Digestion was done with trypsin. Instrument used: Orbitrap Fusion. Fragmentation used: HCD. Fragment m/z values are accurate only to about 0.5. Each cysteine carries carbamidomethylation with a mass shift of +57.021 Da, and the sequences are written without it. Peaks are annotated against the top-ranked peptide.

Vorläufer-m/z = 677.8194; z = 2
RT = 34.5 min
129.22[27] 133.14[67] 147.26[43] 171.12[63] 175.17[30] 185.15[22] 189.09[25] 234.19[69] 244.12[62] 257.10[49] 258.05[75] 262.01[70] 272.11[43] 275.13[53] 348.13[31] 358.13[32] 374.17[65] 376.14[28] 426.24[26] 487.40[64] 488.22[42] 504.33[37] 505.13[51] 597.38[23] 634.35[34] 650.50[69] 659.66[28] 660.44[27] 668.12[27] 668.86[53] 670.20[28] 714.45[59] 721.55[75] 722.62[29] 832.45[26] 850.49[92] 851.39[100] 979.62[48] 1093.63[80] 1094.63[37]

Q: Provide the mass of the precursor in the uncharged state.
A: The neutral mass is 1353.624 Da, from (m/z − 1.00728) × 2.

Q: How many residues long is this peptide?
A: 11 residues long.

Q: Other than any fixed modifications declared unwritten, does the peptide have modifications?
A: Negative.

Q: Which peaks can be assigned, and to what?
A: 147.26 [y1+ +K], 275.13 [y2+ +Q], 374.17 [y3+ +V], 487.40 [y4+ +L], 650.50 [y5+ +Y], 721.55 [y6+ +A], 850.49 [y7+ +E], 979.62 [y8+ +E], 1093.63 [y9+ +N], 262.01 [b2+ +CT], 376.14 [b3+ +N], 505.13 [b4+ +E], 634.35 [b5+ +E], 129.22 [y1-H2O+], 832.45 [y7-H2O+], 244.12 [b2-H2O+], 358.13 [b3-H2O+], 133.14 [a1+], 234.19 [a2+], 348.13 [a3+], 668.86 [prec-H2O++], 722.62 [y6+ iso1], 1094.63 [y9+ iso1]

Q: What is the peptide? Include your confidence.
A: CTNEEAYLVQK [99%]

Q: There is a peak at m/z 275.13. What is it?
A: For m/z 275.13, the assignment is y2+: the last 2 residues (QK), charge 1+.

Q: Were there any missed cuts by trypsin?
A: It has none.

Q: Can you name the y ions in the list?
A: y1, y2, y3, y4, y5, y6, y7, y8 and y9.

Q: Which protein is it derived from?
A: Formate dehydrogenase subunit alpha (BK022_05315, A0A1S1P3A3), residues 349 to 359; it is shared, with other genes numbering 1.